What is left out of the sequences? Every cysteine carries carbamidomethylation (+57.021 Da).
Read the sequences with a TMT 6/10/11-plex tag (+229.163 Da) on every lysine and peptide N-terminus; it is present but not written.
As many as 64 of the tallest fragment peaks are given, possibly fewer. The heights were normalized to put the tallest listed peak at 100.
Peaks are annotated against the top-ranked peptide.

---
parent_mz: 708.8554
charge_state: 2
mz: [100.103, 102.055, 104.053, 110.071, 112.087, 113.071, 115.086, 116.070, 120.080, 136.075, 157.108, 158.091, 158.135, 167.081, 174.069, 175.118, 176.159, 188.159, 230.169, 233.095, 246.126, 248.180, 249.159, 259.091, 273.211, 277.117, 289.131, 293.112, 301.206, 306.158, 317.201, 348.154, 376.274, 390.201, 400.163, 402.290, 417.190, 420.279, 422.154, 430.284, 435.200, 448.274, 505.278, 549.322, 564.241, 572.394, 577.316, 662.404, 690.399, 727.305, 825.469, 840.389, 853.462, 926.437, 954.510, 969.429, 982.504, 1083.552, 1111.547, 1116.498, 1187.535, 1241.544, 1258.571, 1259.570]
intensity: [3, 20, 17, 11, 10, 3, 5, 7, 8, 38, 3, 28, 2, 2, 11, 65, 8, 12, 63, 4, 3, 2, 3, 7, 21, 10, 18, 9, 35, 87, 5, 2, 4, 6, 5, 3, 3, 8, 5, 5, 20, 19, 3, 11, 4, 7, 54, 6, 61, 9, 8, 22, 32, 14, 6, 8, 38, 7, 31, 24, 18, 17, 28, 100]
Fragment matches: y1 +R 175.118 | y2 +M 306.158 | y3 +E 435.200 | y4 +E 564.241 | y5 +Y 727.305 | y6 +L 840.389 | y7 +E 969.429 | y8 +F 1116.498 | b1 +A 301.206 | b2 +F 448.274 | b3 +E 577.316 | b4 +L 690.399 | b5 +Y 853.462 | b6 +E 982.504 | b7 +E 1111.547 | y1-18 157.108 | y1-17 158.091 | y2-17 289.131 | y3-18 417.190 | a1 273.211 | a2 420.279 | a3 549.322 | a4 662.404 | a5 825.469 | a6 954.510 | a7 1083.552 | int EE 259.091 | int FE 277.117 | int YE 293.112 | int FEL 390.201 | int YEE 422.154 | imm E 102.055 | imm M 104.053 | imm R-17 112.087 | imm F 120.080 | imm Y 136.075 | intact tag 230.169
Sequence: AFELYEEMR
How sure: high, 99%
Alternative assignments: none close
Mods: only the fixed ones
Theoretical neutral mass: 1415.6958 Da
Precursor error: +0.3 ppm
Intensity explained: 74%
Backbone bonds with an ion: 8 of 8
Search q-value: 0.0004
Protein: Small ribosomal subunit protein mS39 (NEMVEDRAFT_v1g212337, A7SHG0)
Measured neutral mass: 1415.696 Da
Order taken from the database: none

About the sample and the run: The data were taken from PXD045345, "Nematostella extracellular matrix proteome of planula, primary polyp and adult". Biological source: Nematostella vectensis. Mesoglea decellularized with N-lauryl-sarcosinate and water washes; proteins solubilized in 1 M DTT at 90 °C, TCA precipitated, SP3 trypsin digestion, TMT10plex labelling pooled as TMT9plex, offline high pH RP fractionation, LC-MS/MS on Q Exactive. Conditions of this sample: material: decellularized mesoglea (extracellular matrix). Digestion protease: trypsin. For these measurements the instrument was Q Exactive.